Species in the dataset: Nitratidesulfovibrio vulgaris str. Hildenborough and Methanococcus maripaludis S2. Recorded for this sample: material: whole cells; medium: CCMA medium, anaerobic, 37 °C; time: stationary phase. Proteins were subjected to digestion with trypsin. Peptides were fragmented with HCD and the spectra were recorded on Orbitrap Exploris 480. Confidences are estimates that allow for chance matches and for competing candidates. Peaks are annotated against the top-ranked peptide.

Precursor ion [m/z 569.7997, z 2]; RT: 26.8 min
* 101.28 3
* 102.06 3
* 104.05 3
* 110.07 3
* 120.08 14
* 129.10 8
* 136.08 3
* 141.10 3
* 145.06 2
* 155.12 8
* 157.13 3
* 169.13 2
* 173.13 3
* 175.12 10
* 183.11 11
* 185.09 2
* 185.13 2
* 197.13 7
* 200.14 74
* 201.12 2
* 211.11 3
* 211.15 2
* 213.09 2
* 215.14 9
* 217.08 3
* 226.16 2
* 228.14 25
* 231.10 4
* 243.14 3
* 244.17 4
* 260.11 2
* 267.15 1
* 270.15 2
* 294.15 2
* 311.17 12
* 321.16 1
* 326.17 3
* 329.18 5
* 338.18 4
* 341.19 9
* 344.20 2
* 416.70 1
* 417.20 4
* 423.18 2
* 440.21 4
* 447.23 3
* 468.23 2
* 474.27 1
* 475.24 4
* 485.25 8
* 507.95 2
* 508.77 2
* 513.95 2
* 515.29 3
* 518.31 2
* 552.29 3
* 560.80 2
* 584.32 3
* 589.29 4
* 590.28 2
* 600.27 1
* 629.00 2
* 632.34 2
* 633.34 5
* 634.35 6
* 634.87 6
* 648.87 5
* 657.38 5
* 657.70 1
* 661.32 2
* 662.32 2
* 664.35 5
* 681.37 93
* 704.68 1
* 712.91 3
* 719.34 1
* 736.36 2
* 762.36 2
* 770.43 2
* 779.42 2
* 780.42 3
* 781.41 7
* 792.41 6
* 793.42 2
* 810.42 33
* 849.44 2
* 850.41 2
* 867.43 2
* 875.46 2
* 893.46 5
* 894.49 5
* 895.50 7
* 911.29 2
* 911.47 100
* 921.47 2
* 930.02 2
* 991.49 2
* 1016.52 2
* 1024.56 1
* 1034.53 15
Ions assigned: 102.06 is imm E, 120.08 is imm F, 136.08 is imm Y, 169.13 is int. PV-CO, 175.12 is y1, 197.13 is int. PV, 200.14 is a2, 211.11 is b2-NH3, 213.09 is int. TE-H2O, 215.14 is int. LT, 228.14 is b2, 231.10 is int. TE, 311.17 is b3-H2O, 321.16 is y2-NH3, 326.17 is int. EPV, 329.18 is b3, 338.18 is y2, 341.19 is y5^2, 344.20 is int. PVF, 440.21 is b4-H2O, 447.23 is y7-H2O^2, 468.23 is y3-NH3, 485.25 is y3, 560.80 is parent-H2O^2, 584.32 is y4, 664.35 is y5-NH3, 681.37 is y5, 792.41 is y6-H2O, 810.42 is y6, 911.47 is y7, 1024.56 is y8
ID: NLTEPVFYR - 0.99
PTMs: none
Molecular formula: C53H79N13O15
Calculated monoisotopic mass: 1137.5819 Da
Mass error: +2.6 ppm
Share of listed intensity explained: 68%
Bond coverage: 8 of 8
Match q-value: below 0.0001
Protein: Membrane protein, putative (DVU_1372, Q72CB1)
Further peaks fit a co-eluting peptide: RMEPFIVRVPAKDESELNFNYHR/5 at m/z 570.30, with 417.20 is b3, 475.24 is y3, 589.29 is y4, 736.36 is y5